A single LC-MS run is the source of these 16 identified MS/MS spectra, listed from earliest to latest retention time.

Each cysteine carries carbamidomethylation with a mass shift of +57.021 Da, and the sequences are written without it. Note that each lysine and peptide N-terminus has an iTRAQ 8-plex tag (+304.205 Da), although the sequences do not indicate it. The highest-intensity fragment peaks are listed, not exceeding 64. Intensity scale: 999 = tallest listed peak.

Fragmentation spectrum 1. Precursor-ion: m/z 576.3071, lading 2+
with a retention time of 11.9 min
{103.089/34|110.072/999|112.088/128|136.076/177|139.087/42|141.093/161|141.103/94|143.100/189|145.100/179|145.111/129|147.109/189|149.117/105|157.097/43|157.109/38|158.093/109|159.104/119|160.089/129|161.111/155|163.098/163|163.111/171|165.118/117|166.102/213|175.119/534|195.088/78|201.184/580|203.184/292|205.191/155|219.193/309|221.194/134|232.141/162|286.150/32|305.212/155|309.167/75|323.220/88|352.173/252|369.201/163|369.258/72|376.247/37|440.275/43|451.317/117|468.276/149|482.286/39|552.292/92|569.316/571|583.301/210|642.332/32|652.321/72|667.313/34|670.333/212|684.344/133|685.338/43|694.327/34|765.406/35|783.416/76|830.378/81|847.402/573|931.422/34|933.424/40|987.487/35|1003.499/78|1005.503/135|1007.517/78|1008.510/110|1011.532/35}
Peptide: YDSIHGR
Est. probability: 99%
Lower-ranked matches: n/a
Bonds covered: 6 of 6
Neutral mass: 1150.600 Da
Order taken from the database: none
Peak annotations: y1 at 175.119, y2 at 232.141, y3 at 369.201, y4 at 482.286, y5 at 569.316, y6 at 684.344, b1 at 468.276, b2 at 583.301, b3 at 670.333, b4 at 783.416, y1-H2O at 157.109, y1-NH3 at 158.093, y3-NH3 at 352.173, y5-NH3 at 552.292, y6-NH3 at 667.313, b3-H2O at 652.321, b4-H2O at 765.406, a1 at 440.275, a3 at 642.332, internal HG at 195.088, Imm-H at 110.072, Imm-R-NH3 at 112.088, Imm-Y at 136.076, cleaved tag at 305.212

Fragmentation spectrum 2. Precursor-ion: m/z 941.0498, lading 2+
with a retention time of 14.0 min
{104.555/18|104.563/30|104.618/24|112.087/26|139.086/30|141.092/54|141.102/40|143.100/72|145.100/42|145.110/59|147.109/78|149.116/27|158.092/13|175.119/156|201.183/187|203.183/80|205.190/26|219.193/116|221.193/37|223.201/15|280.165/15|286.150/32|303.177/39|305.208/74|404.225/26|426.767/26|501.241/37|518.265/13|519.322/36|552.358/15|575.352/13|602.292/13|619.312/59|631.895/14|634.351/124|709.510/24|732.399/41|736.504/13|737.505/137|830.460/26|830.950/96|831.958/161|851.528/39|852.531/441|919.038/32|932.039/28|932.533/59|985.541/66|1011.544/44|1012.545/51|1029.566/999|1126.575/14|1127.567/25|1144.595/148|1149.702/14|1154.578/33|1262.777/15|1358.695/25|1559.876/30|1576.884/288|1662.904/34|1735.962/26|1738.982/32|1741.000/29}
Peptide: KDPTVITNTQR
Est. probability: 99%
Lower-ranked matches: n/a
Bonds covered: 9 of 10
Neutral mass: 1880.085 Da
Order taken from the database: T4-V5
Peak annotations: y1 at 175.119, y2 at 303.177, y3 at 404.225, y4 at 518.265, y5 at 619.312, y6 at 732.399, y8 at 932.533, y9 at 1029.566, y10 at 1144.595, b1 at 737.505, b2 at 852.531, b5 at 1149.702, b5²⁺ at 575.352, b6 at 1262.777, b6²⁺ at 631.895, y1-NH3 at 158.092, y2-NH3 at 286.150, y4-NH3 at 501.241, y5-NH3 at 602.292, y9-H2O at 1011.544, y9-NH3 at 1012.545, y10-H2O at 1126.575, y10-NH3 at 1127.567, a1 at 709.510, precursor-H2O²⁺ at 932.039, Imm-R-NH3 at 112.087, cleaved tag at 305.208

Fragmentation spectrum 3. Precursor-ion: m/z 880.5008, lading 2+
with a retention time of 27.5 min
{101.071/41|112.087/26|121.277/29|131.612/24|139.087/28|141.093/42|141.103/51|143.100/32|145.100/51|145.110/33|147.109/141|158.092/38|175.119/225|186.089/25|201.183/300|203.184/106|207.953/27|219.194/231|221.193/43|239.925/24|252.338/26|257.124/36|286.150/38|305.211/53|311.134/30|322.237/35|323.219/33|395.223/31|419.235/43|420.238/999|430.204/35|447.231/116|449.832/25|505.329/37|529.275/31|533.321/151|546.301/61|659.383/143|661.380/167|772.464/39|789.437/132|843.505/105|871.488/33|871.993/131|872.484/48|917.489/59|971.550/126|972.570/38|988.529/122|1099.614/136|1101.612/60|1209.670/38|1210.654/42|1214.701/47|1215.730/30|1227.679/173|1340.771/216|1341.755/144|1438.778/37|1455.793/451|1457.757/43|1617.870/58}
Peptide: DIQQQAIIVSGQR
Est. probability: 99%
Lower-ranked matches: n/a
Bonds covered: 10 of 12
Neutral mass: 1758.987 Da
Order taken from the database: S10-Q12
Peak annotations: y1 at 175.119, y4 at 447.231, y5 at 546.301, y6 at 659.383, y7 at 772.464, y8 at 843.505, y9 at 971.550, y10 at 1099.614, y11 at 1227.679, y12 at 1340.771, b1 at 420.238, b2 at 533.321, b3 at 661.380, b4 at 789.437, b5 at 917.489, b6 at 988.529, b7 at 1101.612, b8 at 1214.701, y1-NH3 at 158.092, y2-NH3 at 286.150, y4-NH3 at 430.204, y5-NH3 at 529.275, y11-H2O at 1209.670, y11-NH3 at 1210.654, a2 at 505.329, precursor-H2O²⁺ at 871.488, precursor-NH3²⁺ at 871.993, internal GQ at 186.089, internal QQ at 257.124, Imm-Q at 101.071, Imm-R-NH3 at 112.087, cleaved tag at 305.211

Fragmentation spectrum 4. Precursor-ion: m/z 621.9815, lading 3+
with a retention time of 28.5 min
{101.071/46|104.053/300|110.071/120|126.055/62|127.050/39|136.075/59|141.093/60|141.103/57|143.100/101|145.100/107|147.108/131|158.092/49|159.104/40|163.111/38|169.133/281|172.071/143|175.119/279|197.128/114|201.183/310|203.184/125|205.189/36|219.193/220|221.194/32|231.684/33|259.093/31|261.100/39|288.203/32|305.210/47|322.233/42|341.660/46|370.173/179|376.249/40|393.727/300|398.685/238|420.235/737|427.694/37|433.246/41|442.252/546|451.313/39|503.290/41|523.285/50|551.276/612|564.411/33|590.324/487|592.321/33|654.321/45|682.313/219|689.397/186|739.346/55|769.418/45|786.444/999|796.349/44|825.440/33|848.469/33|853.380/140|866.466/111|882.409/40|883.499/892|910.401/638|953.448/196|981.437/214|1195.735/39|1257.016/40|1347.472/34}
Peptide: DMMGGGGAPPVSQSLR
Est. probability: 99%
Lower-ranked matches: n/a
Bonds covered: 14 of 15
Neutral mass: 1862.923 Da
Order taken from the database: Q13-S14
Peak annotations: y1 at 175.119, y2 at 288.203, y4 at 503.290, y5 at 590.324, y6 at 689.397, y7 at 786.444, y7²⁺ at 393.727, y8 at 883.499, y8²⁺ at 442.252, b1 at 420.235, b2 at 551.276, b3 at 682.313, b4 at 739.346, b5 at 796.349, b6 at 853.380, b7 at 910.401, b8 at 981.437, y1-NH3 at 158.092, y7-NH3 at 769.418, y8-NH3 at 866.466, y8-H2O²⁺ at 433.246, a2 at 523.285, a3 at 654.321, a7 at 882.409, a8 at 953.448, internal PV-CO at 169.133, internal GGG at 172.071, internal PV at 197.128, Imm-Q at 101.071, Imm-M at 104.053, cleaved tag at 305.210

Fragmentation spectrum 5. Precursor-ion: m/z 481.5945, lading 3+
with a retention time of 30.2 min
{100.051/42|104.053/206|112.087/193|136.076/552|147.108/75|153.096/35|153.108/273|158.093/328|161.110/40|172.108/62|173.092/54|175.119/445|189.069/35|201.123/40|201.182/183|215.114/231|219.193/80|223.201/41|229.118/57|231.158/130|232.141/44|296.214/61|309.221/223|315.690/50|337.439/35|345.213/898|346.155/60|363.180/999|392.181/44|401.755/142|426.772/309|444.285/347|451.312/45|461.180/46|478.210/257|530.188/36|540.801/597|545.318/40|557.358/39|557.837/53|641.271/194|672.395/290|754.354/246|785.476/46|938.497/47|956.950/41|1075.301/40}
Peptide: RIDLYDMGR
Est. probability: 99%
Lower-ranked matches: n/a
Bonds covered: 7 of 8
Neutral mass: 1441.762 Da
Order taken from the database: I2-D3
Peak annotations: y1 at 175.119, y2 at 232.141, y3 at 363.180, y4 at 478.210, y5 at 641.271, y6 at 754.354, b1²⁺ at 231.158, b3²⁺ at 345.213, b4²⁺ at 401.755, b6²⁺ at 540.801, y1-NH3 at 158.093, y2-NH3 at 215.114, y3-NH3 at 346.155, y4-NH3 at 461.180, b3-NH3 at 672.395, b4-NH3 at 785.476, internal MG at 189.069, internal ID-CO at 201.123, internal ID at 229.118, internal DLY at 392.181, Imm-M at 104.053, Imm-R-NH3 at 112.087, Imm-Y at 136.076

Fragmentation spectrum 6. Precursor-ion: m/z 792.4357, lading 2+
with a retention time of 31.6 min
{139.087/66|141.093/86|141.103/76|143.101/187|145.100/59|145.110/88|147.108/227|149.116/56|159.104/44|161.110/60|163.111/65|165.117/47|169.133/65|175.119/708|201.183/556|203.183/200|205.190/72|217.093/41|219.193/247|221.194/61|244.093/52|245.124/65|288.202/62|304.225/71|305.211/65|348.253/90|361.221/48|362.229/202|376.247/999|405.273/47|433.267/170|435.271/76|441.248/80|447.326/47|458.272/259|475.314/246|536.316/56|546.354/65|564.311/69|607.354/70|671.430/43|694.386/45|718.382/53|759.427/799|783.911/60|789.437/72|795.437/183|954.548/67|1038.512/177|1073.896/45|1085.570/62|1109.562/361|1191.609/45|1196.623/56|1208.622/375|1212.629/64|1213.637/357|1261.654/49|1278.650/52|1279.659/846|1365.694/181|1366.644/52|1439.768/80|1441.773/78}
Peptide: AVANETSATFLR
Est. probability: 99%
Lower-ranked matches: n/a
Bonds covered: 10 of 11
Neutral mass: 1582.857 Da
Order taken from the database: N4-E5
Peak annotations: y1 at 175.119, y2 at 288.202, y3 at 435.271, y4 at 536.316, y5 at 607.354, y6 at 694.386, y7 at 795.437, y9 at 1038.512, y10 at 1109.562, y11 at 1208.622, b1 at 376.247, b2 at 475.314, b3 at 546.354, b5 at 789.437, y11-NH3 at 1191.609, b10-H2O at 1278.650, b10-NH3 at 1279.659, a1 at 348.253, a2 at 447.326, precursor-NH3²⁺ at 783.911, internal NE at 244.093, cleaved tag at 305.211

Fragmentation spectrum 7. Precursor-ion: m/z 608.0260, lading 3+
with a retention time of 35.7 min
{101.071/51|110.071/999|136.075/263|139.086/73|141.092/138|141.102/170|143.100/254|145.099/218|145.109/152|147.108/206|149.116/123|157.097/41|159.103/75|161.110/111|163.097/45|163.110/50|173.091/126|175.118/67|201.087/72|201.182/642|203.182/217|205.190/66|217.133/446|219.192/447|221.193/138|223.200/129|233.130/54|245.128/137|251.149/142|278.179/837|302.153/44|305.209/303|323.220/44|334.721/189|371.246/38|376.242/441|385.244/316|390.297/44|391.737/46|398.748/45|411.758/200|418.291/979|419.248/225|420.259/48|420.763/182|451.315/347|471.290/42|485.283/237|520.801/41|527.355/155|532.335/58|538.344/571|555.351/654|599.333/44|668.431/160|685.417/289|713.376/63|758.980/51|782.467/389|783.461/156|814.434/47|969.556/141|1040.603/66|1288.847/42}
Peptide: IHITAEAPFSK
Est. probability: 99%
Lower-ranked matches: n/a
Bonds covered: 10 of 10
Neutral mass: 1821.056 Da
Order taken from the database: none
Peak annotations: y1 at 451.315, y2 at 538.344, y3 at 685.417, y4 at 782.467, y4²⁺ at 391.737, b1 at 418.291, b2 at 555.351, b2²⁺ at 278.179, b3 at 668.431, b3²⁺ at 334.721, b4²⁺ at 385.244, b5²⁺ at 420.763, b6 at 969.556, b6²⁺ at 485.283, b7 at 1040.603, b7²⁺ at 520.801, b4-H2O²⁺ at 376.242, b5-H2O²⁺ at 411.758, a1 at 390.297, a2 at 527.355, internal TA at 173.091, internal AE at 201.087, internal PF-CO at 217.133, internal PF at 245.128, internal HI at 251.149, Imm-H at 110.071, cleaved tag at 305.209

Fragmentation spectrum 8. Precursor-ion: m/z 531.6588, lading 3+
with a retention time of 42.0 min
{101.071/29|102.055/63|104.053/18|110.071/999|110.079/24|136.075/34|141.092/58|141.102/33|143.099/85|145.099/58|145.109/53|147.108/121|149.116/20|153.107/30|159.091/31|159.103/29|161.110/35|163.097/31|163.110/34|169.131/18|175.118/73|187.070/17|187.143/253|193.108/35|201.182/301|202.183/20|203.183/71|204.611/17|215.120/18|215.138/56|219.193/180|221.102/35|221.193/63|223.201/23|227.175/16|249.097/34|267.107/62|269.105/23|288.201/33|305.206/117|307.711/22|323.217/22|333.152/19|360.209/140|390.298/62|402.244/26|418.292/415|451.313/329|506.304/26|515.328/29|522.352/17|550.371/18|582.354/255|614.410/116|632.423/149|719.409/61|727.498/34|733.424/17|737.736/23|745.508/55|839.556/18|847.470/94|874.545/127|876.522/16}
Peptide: IITLEHMK
Est. probability: 99%
Lower-ranked matches: n/a
Bonds covered: 6 of 7
Neutral mass: 1591.955 Da
Order taken from the database: I2-T3
Peak annotations: y1 at 451.313, y2 at 582.354, y3 at 719.409, y3²⁺ at 360.209, b1 at 418.292, b3 at 632.423, b4 at 745.508, b5 at 874.545, b6²⁺ at 506.304, b3-H2O at 614.410, b4-H2O at 727.498, a1 at 390.298, internal IT-CO at 187.143, internal IT at 215.138, internal EH-H2O at 249.097, internal EH at 267.107, internal HM at 269.105, Imm-E at 102.055, Imm-M at 104.053, Imm-H at 110.071

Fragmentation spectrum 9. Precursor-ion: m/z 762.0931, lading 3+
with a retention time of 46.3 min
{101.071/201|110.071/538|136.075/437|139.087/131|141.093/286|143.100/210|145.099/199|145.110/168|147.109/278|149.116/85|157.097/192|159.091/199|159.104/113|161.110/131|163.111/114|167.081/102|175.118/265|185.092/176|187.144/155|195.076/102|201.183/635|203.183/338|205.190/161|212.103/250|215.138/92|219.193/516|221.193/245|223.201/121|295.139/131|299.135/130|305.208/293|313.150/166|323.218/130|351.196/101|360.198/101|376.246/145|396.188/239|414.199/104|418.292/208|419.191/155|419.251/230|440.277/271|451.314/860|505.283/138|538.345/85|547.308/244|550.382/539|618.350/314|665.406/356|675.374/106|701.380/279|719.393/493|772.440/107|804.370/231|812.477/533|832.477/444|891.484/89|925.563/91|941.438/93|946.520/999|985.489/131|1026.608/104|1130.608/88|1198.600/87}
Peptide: NQATINPSQTLFDVK
Est. probability: 99%
Lower-ranked matches: n/a
Bonds covered: 13 of 14
Neutral mass: 2283.257 Da
Order taken from the database: P7-S8
Peak annotations: y1 at 451.314, y2 at 550.382, y3 at 665.406, y4 at 812.477, y5 at 925.563, y6 at 1026.608, b1 at 419.251, b2 at 547.308, b3 at 618.350, b4 at 719.393, b5 at 832.477, b6 at 946.520, b8 at 1130.608, b4-H2O at 701.380, internal PSQ-H2O at 295.139, internal NPS at 299.135, internal PSQ at 313.150, Imm-Q at 101.071, cleaved tag at 305.208

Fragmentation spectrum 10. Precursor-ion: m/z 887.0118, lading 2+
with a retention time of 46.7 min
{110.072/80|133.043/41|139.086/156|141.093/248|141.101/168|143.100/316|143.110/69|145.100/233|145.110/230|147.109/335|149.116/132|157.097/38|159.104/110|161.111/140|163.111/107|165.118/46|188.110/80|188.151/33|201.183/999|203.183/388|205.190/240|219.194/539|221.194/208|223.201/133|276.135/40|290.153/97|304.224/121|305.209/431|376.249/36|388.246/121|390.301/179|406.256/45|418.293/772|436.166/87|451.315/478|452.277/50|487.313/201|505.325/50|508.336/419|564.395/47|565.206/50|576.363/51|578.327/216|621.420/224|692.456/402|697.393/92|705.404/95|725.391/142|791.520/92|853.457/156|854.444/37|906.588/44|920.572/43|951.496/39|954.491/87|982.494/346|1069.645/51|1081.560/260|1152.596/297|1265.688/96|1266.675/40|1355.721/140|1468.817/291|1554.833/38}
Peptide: ICFQEVALGK
Est. probability: 99%
Lower-ranked matches: n/a
Bonds covered: 9 of 9
Neutral mass: 1772.009 Da
Order taken from the database: none
Peak annotations: y1 at 451.315, y2 at 508.336, y3 at 621.420, y4 at 692.456, y5 at 791.520, y6 at 920.572, y9 at 1355.721, b1 at 418.293, b2 at 578.327, b3 at 725.391, b4 at 853.457, b5 at 982.494, b6 at 1081.560, b7 at 1152.596, b8 at 1265.688, y6-NH3²⁺ at 452.277, a1 at 390.301, a3 at 697.393, a5 at 954.491, internal CFQ at 436.166, internal CFQE at 565.206, Imm-C(cam) at 133.043, cleaved tag at 305.209

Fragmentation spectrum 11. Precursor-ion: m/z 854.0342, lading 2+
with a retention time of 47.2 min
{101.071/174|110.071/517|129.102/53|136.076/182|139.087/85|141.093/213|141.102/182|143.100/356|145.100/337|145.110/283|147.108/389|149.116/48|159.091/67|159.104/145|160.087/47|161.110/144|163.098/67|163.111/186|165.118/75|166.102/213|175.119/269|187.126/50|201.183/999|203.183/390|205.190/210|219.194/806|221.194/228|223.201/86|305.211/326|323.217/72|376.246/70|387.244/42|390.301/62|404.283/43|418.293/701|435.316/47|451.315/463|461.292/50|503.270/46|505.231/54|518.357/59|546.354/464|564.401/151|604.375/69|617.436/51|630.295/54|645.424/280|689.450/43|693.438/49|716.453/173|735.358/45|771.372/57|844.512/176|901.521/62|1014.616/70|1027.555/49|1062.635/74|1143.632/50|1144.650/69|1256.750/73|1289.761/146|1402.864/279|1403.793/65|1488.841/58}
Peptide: LQVAQGLELK
Est. probability: 99%
Lower-ranked matches: n/a
Bonds covered: 9 of 9
Neutral mass: 1706.054 Da
Order taken from the database: none
Peak annotations: y1 at 451.315, y2 at 564.401, y3 at 693.438, y7 at 1062.635, y9 at 1289.761, b1 at 418.293, b2 at 546.354, b3 at 645.424, b4 at 716.453, b5 at 844.512, b6 at 901.521, b7 at 1014.616, b9 at 1256.750, a1 at 390.301, a2 at 518.357, Imm-Q at 101.071, cleaved tag at 305.211

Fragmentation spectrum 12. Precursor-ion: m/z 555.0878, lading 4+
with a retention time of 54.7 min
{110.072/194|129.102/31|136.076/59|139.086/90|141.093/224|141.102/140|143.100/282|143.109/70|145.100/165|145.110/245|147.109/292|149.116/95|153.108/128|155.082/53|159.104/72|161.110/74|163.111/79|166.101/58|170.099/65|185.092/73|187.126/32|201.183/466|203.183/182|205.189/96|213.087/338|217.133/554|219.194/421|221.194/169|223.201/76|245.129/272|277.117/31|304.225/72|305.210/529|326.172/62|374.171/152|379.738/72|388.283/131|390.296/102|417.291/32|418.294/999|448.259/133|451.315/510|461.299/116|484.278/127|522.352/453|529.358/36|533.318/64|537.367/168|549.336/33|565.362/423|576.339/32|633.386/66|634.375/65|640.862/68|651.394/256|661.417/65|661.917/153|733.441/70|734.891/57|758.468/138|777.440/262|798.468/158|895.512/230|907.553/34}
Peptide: LFPDLKPFEAK
Est. probability: 99%
Lower-ranked matches: n/a
Bonds covered: 8 of 10
Neutral mass: 2216.322 Da
Order taken from the database: P3-D4, L5-K6
Peak annotations: y1 at 451.315, y2 at 522.352, y3 at 651.394, y4 at 798.468, y5 at 895.512, y5²⁺ at 448.259, b1 at 418.294, b2 at 565.362, b4 at 777.440, b6²⁺ at 661.917, y3-H2O at 633.386, a1 at 390.296, a2 at 537.367, internal PDL at 326.172, internal PFE at 374.171, internal DLK at 661.417, internal PDLK at 758.468, cleaved tag at 305.210

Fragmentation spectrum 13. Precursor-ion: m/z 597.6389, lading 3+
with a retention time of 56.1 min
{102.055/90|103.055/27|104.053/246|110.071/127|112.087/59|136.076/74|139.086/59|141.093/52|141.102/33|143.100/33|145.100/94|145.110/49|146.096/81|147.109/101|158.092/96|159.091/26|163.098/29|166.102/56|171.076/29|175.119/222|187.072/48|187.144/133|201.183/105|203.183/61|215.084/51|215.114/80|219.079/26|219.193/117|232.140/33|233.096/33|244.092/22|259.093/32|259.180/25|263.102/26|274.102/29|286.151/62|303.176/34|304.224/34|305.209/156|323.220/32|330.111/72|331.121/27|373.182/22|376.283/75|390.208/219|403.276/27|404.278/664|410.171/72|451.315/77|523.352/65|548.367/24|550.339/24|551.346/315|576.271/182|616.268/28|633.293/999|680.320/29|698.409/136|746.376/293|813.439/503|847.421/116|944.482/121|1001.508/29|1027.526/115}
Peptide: VFFDMTIGGESAGR
Est. probability: 99%
Lower-ranked matches: n/a
Bonds covered: 12 of 13
Neutral mass: 1789.895 Da
Order taken from the database: G9-E10
Peak annotations: y1 at 175.119, y2 at 232.140, y3 at 303.176, y4 at 390.208, y6 at 576.271, y7 at 633.293, y8 at 746.376, y9 at 847.421, b1 at 404.278, b2 at 551.346, b3 at 698.409, b4 at 813.439, b5 at 944.482, y1-NH3 at 158.092, y2-NH3 at 215.114, y3-NH3 at 286.151, y4-NH3 at 373.182, y7-NH3 at 616.268, b6-H2O at 1027.526, a1 at 376.283, a2 at 523.352, internal GE at 187.072, internal MT-H2O at 215.084, internal MT at 233.096, internal GGE at 244.092, internal FD at 263.102, internal GES at 274.102, internal GGES at 331.121, internal FFD at 410.171, Imm-E at 102.055, Imm-M at 104.053, Imm-R-NH3 at 112.087, cleaved tag at 305.209

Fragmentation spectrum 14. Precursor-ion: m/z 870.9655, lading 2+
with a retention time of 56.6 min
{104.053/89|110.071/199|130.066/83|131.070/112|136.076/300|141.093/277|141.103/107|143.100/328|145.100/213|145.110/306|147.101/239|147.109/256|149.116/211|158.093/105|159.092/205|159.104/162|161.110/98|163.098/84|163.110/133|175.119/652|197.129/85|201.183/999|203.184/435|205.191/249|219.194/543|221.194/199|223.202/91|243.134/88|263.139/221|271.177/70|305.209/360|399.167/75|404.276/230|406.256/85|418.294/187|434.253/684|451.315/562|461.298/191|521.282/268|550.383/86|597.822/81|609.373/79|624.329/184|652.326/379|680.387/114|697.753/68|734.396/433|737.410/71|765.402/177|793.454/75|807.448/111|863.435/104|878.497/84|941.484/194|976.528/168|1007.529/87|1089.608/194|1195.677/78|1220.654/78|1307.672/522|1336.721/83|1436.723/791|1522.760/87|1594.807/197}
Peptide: ESMILEANNFLR
Est. probability: 99%
Lower-ranked matches: n/a
Bonds covered: 7 of 11
Neutral mass: 1739.916 Da
Order taken from the database: A7-L11
Peak annotations: y1 at 175.119, y6 at 734.396, y7 at 863.435, y8 at 976.528, y9 at 1089.608, y10 at 1220.654, y11 at 1307.672, b1 at 434.253, b2 at 521.282, b3 at 652.326, b4 at 765.402, b5 at 878.497, b6 at 1007.529, y1-NH3 at 158.093, y2-NH3 at 271.177, b10-NH3 at 1436.723, a1 at 406.256, a3 at 624.329, Imm-M at 104.053

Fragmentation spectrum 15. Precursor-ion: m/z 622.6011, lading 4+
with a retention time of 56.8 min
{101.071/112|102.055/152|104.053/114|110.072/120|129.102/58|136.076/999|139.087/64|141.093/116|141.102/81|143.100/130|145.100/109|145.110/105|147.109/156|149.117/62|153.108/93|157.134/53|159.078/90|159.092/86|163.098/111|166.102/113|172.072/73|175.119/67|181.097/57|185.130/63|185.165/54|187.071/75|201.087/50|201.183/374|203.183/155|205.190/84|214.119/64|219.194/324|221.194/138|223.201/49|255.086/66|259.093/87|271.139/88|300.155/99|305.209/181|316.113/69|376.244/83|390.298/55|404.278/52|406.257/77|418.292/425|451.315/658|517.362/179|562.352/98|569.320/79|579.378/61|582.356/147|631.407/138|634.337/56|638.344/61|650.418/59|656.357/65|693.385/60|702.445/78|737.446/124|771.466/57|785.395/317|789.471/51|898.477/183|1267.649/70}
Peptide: TYSELVGNVALDALSAQK
Est. probability: 99%
Lower-ranked matches: n/a
Bonds covered: 9 of 17
Neutral mass: 2486.375 Da
Order taken from the database: V6-L14
Peak annotations: y1 at 451.315, y2 at 579.378, y3 at 650.418, y4 at 737.446, b1 at 406.257, b2 at 569.320, b3 at 656.357, b4 at 785.395, b5 at 898.477, y2-NH3 at 562.352, b3-H2O at 638.344, internal VGN at 271.139, internal ALD at 300.155, Imm-Q at 101.071, Imm-E at 102.055, Imm-Y at 136.076, cleaved tag at 305.209

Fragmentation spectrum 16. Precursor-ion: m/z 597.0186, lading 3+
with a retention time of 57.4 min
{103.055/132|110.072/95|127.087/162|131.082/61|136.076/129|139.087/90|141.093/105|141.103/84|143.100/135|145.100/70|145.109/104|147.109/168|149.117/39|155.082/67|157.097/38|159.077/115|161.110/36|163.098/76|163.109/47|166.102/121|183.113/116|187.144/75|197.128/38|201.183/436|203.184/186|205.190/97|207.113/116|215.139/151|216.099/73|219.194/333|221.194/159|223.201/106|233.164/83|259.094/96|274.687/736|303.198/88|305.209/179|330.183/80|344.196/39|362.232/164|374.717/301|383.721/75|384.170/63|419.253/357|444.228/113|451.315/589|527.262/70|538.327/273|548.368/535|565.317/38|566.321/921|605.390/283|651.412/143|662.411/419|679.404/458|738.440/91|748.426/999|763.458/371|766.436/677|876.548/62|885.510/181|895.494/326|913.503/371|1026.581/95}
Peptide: GGFLSFLTGGPK
Est. probability: 99%
Lower-ranked matches: n/a
Bonds covered: 11 of 11
Neutral mass: 1788.034 Da
Order taken from the database: none
Peak annotations: y1 at 451.315, y2 at 548.368, y2²⁺ at 274.687, y3 at 605.390, y3²⁺ at 303.198, y4 at 662.411, y5 at 763.458, y6 at 876.548, b1 at 362.232, b2 at 419.253, b3 at 566.321, b4 at 679.404, b5 at 766.436, b6 at 913.503, b7 at 1026.581, b5-H2O at 748.426, b6-H2O at 895.494, a3 at 538.327, a4 at 651.412, a5 at 738.440, a6 at 885.510, internal GP-CO at 127.087, internal TG-CO at 131.082, internal GP at 155.082, internal TG at 159.077, internal LT-CO at 187.144, internal LT-H2O at 197.128, internal LT at 215.139, internal TGG at 216.099, cleaved tag at 305.209

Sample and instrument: The sample comes from Prorocentrum donghaiense. Conditions of this sample: material: cells; medium: K medium in filtered seawater (30 psu); itraq mix: 19, 22, 25 and 28 °C, two biological replicates each. The peptides come from proteins digested with trypsin. Data were collected with HCD fragmentation on Q Exactive.